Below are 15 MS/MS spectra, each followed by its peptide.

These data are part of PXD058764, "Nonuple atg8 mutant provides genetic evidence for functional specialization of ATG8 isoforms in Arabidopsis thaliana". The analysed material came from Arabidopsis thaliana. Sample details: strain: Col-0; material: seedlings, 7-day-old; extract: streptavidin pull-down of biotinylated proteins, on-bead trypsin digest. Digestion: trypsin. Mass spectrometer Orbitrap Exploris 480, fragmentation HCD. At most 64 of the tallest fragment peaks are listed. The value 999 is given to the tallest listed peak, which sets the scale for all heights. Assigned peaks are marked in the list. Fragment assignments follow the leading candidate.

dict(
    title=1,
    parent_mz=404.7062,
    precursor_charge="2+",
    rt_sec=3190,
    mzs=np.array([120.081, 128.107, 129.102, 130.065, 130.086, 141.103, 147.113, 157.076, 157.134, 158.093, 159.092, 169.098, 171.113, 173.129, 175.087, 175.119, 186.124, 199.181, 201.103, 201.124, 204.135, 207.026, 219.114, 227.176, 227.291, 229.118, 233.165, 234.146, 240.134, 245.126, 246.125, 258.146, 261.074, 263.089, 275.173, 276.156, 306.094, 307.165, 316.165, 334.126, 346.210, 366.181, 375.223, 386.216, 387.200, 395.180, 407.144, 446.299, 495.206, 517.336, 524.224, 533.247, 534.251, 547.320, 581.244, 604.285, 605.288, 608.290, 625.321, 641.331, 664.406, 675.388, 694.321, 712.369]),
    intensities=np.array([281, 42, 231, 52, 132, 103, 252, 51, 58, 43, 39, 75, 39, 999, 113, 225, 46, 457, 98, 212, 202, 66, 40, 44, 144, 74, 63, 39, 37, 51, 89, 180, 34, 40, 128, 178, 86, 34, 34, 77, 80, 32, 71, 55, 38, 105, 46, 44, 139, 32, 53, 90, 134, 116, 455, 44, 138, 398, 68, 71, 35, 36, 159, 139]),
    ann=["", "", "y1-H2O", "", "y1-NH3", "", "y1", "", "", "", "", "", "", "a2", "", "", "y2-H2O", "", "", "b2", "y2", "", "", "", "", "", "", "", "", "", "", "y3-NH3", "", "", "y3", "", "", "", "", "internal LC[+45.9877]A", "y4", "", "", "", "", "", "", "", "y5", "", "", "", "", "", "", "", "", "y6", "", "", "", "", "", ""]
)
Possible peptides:
1. SILC[+45.9877]AAGK: high

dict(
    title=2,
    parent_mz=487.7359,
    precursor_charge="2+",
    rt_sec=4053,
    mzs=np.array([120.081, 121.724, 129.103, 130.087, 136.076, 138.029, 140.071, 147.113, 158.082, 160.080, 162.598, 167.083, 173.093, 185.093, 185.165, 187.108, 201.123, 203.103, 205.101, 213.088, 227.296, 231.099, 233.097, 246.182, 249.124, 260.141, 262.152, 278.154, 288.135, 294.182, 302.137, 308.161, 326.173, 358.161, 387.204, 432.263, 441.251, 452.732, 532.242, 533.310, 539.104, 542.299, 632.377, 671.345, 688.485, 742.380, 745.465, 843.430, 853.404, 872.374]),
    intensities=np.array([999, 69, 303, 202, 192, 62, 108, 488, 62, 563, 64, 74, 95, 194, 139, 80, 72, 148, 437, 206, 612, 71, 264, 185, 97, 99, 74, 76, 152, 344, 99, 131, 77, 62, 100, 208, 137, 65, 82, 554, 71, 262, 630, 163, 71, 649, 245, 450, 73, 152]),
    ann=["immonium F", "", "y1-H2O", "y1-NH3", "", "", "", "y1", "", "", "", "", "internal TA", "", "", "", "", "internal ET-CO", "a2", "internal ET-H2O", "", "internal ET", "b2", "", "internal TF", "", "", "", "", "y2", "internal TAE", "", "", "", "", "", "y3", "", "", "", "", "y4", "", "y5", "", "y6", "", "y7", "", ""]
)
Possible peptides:
1. MTAETFFK: high

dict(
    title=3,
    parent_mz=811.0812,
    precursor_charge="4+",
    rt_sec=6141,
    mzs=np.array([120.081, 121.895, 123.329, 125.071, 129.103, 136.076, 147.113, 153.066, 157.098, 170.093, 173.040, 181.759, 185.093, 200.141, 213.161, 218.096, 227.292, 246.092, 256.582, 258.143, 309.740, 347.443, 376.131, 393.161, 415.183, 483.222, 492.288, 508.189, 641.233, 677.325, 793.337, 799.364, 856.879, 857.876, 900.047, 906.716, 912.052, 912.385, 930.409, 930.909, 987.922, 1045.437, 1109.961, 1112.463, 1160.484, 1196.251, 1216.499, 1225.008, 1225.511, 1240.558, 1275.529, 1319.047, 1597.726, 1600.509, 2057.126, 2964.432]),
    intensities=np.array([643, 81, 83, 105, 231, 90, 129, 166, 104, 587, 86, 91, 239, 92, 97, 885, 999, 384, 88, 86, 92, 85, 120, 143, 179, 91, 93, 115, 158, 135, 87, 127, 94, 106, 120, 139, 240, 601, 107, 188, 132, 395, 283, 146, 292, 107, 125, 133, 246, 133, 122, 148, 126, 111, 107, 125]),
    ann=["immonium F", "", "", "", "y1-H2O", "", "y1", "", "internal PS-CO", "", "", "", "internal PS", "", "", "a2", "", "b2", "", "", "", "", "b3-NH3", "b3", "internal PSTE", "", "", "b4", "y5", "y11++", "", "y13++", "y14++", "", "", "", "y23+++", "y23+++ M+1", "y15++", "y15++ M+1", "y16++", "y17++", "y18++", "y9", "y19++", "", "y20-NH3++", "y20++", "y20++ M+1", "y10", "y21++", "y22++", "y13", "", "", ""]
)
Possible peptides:
1. NMFDPSTETEDDFDEDIKEDVKEEC[+45.9877]SK: high

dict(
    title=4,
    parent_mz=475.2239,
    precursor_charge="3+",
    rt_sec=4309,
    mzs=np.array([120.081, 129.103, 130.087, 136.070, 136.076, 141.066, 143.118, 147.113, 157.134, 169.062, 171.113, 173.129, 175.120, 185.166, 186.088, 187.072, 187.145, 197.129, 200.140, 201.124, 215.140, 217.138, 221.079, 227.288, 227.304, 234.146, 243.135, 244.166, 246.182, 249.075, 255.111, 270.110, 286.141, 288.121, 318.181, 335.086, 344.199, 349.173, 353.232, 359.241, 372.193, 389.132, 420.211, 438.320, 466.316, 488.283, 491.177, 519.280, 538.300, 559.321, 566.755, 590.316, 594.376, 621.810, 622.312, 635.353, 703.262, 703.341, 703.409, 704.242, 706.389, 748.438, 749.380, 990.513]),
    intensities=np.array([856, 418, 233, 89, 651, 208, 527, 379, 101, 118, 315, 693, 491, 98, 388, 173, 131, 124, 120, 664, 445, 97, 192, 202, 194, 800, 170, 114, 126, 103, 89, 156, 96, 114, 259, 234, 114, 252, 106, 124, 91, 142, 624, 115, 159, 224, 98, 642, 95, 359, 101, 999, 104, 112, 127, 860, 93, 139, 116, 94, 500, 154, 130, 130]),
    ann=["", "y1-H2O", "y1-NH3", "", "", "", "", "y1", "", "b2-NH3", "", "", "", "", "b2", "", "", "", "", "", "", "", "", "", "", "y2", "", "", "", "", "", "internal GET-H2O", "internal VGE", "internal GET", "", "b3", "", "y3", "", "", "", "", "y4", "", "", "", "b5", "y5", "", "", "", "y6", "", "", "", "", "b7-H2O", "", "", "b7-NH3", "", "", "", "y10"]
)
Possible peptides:
1. ANC[+45.9877]VGETLAVADSK: high

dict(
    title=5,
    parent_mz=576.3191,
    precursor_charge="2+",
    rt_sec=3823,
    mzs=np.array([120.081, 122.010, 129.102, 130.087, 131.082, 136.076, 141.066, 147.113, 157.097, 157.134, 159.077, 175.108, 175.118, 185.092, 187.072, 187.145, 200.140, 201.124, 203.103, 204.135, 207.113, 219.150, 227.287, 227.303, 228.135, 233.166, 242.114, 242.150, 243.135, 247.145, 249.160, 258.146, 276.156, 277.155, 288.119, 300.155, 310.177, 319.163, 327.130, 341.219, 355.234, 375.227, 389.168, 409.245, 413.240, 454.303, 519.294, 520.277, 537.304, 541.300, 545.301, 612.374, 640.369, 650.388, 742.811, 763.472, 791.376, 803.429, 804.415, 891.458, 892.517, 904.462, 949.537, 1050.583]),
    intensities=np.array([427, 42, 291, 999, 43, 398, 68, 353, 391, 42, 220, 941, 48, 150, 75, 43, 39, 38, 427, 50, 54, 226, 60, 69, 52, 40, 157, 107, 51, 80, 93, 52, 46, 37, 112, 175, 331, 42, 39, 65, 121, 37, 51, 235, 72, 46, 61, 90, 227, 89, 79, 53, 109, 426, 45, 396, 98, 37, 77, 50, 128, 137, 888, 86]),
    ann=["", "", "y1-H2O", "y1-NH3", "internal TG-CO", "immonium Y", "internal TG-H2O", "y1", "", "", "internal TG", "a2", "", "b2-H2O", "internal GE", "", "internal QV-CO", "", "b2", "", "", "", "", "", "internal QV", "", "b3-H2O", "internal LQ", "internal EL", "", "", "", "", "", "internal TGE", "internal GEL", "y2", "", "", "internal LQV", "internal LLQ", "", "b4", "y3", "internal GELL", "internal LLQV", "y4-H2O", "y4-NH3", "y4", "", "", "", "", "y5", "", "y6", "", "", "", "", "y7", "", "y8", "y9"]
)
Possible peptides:
1. TTGELLQVYK: high

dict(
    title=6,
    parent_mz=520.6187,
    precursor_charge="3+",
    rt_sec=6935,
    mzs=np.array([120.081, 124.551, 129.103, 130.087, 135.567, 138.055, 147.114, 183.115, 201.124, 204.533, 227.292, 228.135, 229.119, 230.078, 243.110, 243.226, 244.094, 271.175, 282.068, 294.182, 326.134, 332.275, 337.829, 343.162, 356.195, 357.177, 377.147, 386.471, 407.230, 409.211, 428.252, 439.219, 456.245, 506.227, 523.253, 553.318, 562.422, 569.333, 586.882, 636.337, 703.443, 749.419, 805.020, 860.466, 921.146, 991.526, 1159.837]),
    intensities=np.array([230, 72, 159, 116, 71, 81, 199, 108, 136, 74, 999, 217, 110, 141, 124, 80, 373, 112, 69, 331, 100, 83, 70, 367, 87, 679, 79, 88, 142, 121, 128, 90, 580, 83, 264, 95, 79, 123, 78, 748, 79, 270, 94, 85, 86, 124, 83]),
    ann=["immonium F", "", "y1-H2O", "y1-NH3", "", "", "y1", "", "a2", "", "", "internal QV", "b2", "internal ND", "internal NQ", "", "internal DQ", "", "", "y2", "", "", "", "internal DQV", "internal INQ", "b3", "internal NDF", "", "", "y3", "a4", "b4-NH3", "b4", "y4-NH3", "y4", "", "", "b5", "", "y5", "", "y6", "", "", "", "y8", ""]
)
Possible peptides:
1. IDQVINQLLNDFK: high

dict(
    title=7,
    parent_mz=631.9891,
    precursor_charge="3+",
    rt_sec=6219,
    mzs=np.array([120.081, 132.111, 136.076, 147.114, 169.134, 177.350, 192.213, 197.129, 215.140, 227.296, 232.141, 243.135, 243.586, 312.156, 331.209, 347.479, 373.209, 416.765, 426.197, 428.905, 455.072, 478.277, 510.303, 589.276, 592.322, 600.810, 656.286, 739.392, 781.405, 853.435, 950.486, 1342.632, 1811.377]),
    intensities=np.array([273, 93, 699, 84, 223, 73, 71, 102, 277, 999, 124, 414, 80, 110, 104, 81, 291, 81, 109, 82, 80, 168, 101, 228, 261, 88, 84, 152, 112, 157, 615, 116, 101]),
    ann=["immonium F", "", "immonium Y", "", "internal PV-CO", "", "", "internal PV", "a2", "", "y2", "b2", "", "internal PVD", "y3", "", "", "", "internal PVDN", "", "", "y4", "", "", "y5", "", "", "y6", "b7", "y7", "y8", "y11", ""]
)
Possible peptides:
1. LEIPVDNYPNFNFVGR: high

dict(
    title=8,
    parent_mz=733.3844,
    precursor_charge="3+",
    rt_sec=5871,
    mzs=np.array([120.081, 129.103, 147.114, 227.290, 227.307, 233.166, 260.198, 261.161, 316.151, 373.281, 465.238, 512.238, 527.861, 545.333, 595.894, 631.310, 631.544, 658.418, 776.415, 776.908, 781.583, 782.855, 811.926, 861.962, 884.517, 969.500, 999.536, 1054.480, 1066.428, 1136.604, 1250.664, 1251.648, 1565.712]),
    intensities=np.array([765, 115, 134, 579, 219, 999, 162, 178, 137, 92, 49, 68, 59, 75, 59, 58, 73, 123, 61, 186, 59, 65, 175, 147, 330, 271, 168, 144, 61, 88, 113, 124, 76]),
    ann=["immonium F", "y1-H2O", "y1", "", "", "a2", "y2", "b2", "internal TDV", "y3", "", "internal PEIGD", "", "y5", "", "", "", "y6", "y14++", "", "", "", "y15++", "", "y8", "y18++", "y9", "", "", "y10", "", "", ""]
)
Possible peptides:
1. FITDVASTINHDPEIGDLLK: high

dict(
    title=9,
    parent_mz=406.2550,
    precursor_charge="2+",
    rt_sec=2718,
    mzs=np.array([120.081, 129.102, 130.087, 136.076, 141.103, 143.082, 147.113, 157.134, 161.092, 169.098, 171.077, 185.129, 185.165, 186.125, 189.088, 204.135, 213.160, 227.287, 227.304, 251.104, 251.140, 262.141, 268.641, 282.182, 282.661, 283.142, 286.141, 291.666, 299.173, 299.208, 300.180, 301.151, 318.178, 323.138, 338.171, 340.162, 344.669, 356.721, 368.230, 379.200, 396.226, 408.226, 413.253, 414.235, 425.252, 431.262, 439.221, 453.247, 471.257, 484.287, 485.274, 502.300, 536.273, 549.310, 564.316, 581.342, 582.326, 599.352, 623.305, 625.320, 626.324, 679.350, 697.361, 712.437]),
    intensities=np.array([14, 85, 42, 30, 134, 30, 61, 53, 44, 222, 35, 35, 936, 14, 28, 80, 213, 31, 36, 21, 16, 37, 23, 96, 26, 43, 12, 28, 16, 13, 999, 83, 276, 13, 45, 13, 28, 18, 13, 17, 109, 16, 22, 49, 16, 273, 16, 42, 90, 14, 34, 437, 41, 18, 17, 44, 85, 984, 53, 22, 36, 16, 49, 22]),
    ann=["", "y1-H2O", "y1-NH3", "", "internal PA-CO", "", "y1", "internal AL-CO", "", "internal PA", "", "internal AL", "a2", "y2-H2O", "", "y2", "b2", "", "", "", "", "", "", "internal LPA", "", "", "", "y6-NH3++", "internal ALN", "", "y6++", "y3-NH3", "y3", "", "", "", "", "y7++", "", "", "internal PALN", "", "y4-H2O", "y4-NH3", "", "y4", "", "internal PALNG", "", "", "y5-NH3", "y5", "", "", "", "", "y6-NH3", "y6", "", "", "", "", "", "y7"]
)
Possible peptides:
1. VLPALNGK: high

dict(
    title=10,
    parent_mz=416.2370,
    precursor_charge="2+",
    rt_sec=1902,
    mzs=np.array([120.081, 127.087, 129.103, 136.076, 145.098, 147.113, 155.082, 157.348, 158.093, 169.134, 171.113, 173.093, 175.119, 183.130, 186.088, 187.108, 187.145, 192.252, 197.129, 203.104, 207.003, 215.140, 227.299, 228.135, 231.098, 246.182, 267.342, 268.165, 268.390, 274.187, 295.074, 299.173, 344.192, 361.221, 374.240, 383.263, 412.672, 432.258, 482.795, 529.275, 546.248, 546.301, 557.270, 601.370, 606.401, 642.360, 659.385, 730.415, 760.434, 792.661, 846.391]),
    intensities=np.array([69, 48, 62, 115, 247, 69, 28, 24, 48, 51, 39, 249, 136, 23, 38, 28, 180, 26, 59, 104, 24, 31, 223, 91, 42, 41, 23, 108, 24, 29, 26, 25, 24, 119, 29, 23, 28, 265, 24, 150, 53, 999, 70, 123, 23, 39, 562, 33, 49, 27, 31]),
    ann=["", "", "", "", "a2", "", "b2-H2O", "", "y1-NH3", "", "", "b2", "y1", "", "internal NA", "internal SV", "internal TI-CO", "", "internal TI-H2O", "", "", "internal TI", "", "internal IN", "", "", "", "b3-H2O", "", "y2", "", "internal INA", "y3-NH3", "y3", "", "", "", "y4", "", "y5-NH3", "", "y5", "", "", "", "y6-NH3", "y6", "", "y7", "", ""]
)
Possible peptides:
1. ATINASVR: high

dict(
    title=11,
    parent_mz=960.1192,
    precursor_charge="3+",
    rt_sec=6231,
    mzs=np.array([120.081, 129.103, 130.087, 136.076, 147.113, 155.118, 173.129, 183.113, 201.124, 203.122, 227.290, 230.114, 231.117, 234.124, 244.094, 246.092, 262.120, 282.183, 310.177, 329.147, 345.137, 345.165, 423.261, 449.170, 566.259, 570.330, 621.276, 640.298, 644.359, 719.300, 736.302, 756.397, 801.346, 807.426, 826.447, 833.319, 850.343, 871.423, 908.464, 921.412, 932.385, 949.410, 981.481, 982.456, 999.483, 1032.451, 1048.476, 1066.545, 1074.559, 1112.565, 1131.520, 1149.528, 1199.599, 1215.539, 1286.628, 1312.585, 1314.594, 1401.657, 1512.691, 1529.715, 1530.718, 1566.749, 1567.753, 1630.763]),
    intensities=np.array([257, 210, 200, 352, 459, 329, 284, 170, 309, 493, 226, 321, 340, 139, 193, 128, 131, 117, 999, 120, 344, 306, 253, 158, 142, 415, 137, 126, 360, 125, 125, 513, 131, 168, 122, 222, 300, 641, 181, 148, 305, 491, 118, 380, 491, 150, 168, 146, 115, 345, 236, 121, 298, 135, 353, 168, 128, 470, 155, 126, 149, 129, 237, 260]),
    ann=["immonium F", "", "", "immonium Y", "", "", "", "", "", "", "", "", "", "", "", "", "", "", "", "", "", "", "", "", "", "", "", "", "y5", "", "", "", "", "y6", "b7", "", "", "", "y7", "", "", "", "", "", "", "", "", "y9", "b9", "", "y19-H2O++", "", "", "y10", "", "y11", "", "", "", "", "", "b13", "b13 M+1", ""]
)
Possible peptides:
1. VVDREQVFTYVDDPC[+45.9877]SATYPLMQR: fairly high

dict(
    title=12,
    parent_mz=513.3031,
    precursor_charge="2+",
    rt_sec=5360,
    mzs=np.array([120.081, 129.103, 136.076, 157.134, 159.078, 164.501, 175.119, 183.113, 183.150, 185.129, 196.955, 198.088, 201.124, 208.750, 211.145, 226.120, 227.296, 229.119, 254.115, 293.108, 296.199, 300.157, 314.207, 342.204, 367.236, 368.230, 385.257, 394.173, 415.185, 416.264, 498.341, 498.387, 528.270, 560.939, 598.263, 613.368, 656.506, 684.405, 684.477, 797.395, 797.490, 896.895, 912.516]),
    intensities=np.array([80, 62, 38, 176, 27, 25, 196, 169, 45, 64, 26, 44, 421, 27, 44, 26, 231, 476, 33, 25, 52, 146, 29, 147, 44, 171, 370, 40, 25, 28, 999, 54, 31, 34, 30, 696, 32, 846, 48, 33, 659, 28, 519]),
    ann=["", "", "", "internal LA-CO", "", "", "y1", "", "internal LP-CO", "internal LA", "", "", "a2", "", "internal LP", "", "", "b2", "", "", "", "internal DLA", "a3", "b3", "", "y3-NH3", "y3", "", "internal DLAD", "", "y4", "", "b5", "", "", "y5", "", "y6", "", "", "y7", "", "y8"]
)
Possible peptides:
1. LDLADLPIR: high

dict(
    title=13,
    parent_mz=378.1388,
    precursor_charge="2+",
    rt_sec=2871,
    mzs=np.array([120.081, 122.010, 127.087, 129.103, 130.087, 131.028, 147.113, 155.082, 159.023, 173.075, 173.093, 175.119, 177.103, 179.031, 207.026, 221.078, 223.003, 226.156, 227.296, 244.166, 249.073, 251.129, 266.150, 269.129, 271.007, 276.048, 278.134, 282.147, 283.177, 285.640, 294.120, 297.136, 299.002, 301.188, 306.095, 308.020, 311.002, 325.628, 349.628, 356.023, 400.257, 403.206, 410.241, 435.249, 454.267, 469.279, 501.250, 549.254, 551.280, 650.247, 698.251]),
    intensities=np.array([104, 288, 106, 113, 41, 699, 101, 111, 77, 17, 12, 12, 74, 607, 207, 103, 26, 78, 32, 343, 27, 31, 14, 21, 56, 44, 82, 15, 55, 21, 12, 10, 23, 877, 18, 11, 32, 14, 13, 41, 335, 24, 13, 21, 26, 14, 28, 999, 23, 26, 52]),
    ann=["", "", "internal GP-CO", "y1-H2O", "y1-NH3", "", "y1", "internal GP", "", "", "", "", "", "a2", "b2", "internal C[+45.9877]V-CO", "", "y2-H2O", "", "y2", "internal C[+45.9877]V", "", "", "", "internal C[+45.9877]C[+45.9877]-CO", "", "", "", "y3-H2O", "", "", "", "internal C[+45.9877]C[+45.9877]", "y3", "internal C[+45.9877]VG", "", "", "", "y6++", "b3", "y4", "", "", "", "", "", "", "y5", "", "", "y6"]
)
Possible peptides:
1. GC[+45.9877]C[+45.9877]VGPK: high

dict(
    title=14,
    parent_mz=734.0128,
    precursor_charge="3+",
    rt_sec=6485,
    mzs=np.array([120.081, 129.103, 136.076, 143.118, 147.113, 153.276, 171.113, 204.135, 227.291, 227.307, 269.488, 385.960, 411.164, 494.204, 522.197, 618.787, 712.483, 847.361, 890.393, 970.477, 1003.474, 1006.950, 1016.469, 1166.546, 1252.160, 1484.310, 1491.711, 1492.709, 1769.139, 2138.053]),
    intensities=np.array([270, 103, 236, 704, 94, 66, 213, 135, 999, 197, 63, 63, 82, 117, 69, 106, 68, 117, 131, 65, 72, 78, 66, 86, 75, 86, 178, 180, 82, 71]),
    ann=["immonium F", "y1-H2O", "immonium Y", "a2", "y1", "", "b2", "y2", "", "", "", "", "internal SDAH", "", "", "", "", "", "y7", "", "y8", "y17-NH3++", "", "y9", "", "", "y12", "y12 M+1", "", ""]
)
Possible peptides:
1. AVQSDAHPLDYLNFYC[+45.9877]LGK: fairly high

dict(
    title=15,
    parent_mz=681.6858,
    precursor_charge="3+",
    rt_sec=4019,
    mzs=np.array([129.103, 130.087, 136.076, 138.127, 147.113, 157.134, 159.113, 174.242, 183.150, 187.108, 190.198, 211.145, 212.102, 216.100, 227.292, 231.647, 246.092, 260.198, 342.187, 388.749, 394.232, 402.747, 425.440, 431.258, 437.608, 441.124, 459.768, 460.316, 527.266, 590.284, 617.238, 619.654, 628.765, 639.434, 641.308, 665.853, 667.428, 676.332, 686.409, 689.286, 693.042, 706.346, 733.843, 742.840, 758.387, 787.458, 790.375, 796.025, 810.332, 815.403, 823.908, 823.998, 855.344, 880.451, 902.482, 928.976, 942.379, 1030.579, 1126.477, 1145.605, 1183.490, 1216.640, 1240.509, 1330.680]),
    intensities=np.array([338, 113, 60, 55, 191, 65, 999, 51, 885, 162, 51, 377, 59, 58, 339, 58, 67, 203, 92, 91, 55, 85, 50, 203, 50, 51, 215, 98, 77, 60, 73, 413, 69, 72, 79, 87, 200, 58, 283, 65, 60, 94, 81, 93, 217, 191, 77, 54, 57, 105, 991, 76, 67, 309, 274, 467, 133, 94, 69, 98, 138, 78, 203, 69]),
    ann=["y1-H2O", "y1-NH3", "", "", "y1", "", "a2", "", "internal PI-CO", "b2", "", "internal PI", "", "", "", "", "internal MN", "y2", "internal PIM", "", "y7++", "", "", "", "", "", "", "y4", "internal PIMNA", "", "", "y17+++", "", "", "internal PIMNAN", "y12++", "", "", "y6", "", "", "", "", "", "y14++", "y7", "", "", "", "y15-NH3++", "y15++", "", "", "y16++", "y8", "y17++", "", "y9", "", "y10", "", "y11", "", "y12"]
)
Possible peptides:
1. SVPIMNANADKDTPESIIK: high